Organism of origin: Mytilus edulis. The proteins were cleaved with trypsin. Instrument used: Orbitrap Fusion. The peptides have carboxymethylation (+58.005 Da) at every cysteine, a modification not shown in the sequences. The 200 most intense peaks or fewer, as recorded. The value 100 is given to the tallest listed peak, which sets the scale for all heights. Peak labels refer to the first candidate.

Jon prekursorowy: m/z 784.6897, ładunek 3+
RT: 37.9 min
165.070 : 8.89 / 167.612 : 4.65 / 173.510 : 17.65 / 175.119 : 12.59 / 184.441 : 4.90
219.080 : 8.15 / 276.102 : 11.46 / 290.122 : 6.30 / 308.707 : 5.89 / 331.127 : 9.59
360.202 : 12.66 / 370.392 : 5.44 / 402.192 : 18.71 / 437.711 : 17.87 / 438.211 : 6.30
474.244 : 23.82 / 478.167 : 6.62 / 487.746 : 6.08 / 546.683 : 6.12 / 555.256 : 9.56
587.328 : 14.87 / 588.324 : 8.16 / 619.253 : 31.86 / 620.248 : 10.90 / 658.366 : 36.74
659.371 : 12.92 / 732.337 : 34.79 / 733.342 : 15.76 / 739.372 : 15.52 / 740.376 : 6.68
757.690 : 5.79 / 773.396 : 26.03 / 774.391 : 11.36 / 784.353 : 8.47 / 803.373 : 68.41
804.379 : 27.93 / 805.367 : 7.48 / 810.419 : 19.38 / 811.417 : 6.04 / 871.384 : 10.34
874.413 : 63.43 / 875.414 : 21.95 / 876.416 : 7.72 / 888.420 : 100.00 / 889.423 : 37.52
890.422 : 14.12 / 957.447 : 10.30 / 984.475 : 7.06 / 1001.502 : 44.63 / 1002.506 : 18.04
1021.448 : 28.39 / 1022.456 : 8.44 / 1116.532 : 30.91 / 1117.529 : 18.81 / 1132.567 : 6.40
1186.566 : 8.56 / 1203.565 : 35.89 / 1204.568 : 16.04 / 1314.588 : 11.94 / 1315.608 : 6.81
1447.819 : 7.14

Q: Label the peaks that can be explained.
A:
m/z 175.119: y1
m/z 219.080: int. AM(+15.99)
m/z 276.102: int. M(+15.99)Q
m/z 331.127: int. QSD
m/z 360.202: y3
m/z 402.192: b7++
m/z 437.711: b8++
m/z 438.211: b8++ M+1
m/z 474.244: y4
m/z 555.256: b5-CH4SO
m/z 587.328: y5
m/z 619.253: b5
m/z 658.366: y6
m/z 659.371: y6 M+1
m/z 732.337: b6
m/z 733.342: b6 M+1
m/z 739.372: b7-CH4SO
m/z 740.376: b7-CH4SO M+1
m/z 773.396: y7
m/z 803.373: b7
m/z 804.379: b7 M+1
m/z 810.419: b8-CH4SO
m/z 811.417: b8-CH4SO M+1
m/z 874.413: b8
m/z 875.414: b8 M+1
m/z 876.416: b8 M+2
m/z 888.420: y8
m/z 889.423: y8 M+1
m/z 890.422: y8 M+2
m/z 957.447: b9-CH4SO
m/z 984.475: y9-NH3
m/z 1001.502: y9
m/z 1002.506: y9 M+1
m/z 1021.448: b9
m/z 1022.456: b9 M+1
m/z 1116.532: y10
m/z 1117.529: y10 M+1
m/z 1203.565: y11
m/z 1204.568: y11 M+1
m/z 1314.588: y12-NH3

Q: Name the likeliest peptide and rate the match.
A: RM(+15.99)EADIAAM(+15.99)QSDLDDALNGQR (confident)

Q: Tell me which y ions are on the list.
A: y1, y3, y4, y5, y6, y7, y8, y9, y10 and y11.

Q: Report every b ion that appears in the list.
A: b5, b6, b7, b8 and b9.

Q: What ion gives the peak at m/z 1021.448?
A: The peak at m/z 1021.448 is the ion b9, which here means the first 9 residues (RMEADIAAM), charge 1+.

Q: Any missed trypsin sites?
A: Yes, 1: after R1.